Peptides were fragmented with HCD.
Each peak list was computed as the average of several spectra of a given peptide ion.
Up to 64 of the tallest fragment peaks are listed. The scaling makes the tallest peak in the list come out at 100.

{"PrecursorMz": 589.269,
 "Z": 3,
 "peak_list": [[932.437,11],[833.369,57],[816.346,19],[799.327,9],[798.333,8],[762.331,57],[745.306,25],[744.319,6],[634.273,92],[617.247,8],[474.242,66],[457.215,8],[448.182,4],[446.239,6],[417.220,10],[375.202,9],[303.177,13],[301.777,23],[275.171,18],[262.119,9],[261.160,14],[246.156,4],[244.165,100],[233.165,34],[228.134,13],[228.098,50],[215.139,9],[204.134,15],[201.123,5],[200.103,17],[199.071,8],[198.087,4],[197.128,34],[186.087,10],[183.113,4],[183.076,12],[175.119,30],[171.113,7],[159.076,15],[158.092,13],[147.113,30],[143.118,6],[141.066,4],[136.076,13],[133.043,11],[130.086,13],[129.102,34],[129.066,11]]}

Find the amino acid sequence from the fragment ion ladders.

Given a precursor m/z of 589.269 and a charge of 3+, the neutral mass equals 1764.785 Da.

y ions: C-terminus first, starting mass water plus a proton (19.018):
y1 175.119: +156.101 = R
y2 246.156: +71.037 = A
y3 303.177: +57.021 = G
y4 417.220: +114.043 = N
y5 474.242: +57.022 = G
y 634.273: +160.031 = a gap that may be C + G (this step gives no order)
y 762.331: +128.058 = Q
y 833.369: +71.038 = A
y 932.437: +99.068 = V
How far from the last y ion to MH+? 833.36 = an unassigned stretch

b ladder from the N-terminus, baseline proton = 1.007:
b2 261.160: +260.153 = a gap that may be F + L/I (this step gives no order)
b3 375.202: +114.042 = N
b4 446.239: +71.037 = A

From b 446.239, y 932.437 and the neutral mass: 388.12 = an unassigned stretch

Result: [gap 260.153]NA[gap 388.12]VAQ[gap 160.031]GNGAR, incomplete where a mass is shown.

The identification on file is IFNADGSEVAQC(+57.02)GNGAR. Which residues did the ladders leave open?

IF weighs 260.152, for the gap of 260.153.
DGSE weighs 388.123, for the gap of 388.12.
C(+57.02) weighs 160.031, for the gap of 160.031.
The peptide's calculated mass is 1764.785 Da.

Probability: 99%
Ion assignments:
- 129.066: int GA
- 133.043: immonium C(cam)
- 143.118: int VA-CO
- 158.092: y1-NH3
- 171.113: int VA
- 175.119: y1
- 186.087: int NA
- 200.103: int AQ
- 233.165: a2
- 246.156: y2
- 261.160: b2
- 262.119: int FN
- 303.177: y3
- 375.202: b3
- 417.220: y4
- 446.239: b4
- 448.182: int FNAD
- 457.215: y5-NH3
- 474.242: y5
- 617.247: y6-NH3
- 634.273: y6
- 744.319: y15-H2O++
- 745.306: y7-NH3
- 762.331: y7
- 816.346: b8-H2O
- 833.369: y8
- 932.437: y9